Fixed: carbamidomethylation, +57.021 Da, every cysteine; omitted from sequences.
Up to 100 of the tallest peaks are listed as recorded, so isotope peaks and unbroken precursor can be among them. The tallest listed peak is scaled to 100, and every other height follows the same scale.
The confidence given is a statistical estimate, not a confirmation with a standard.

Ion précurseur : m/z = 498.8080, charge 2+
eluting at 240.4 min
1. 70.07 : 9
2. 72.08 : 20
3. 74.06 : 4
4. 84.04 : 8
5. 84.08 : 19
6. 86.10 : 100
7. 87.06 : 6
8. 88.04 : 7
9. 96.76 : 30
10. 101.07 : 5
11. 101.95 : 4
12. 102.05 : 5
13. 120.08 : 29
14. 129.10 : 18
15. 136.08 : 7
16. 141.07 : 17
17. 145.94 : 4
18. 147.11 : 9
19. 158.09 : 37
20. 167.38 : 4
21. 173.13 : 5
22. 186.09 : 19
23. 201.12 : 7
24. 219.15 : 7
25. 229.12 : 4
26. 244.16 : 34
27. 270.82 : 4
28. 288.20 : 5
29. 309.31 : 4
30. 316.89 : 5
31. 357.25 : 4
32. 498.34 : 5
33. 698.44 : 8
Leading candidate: NALDIILPK
Probability: 99%
Modifications: none
Precursor mass error: -0.1 ppm
Matched intensity: 62%
Cleavages seen: 5 of 8
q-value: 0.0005
Observed mass: 995.601 Da
Order not fixed by the main ion series: N1-A2, D4-I6
Interpreted peaks:
ion	m/z
y(1)	147.11
y(2)	244.16
y(3)	357.25
y(6)	698.44
b(2)	186.09
y(1)-H2O	129.10
a(1)	87.06
a(2)	158.09
LD-CO internal	201.12
LD internal	229.12
Imm-P	70.07
Imm-K-NH3	84.08
Imm-L/I	86.10
Imm-D	88.04

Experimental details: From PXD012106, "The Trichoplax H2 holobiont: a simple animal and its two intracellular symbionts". Sampled organism(s): Trichoplax sp. H2. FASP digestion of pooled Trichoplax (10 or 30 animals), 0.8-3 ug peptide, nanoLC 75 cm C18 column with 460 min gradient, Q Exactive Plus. The sample: material: whole animals. Digestion enzyme: trypsin. Fragment ions were generated by HCD.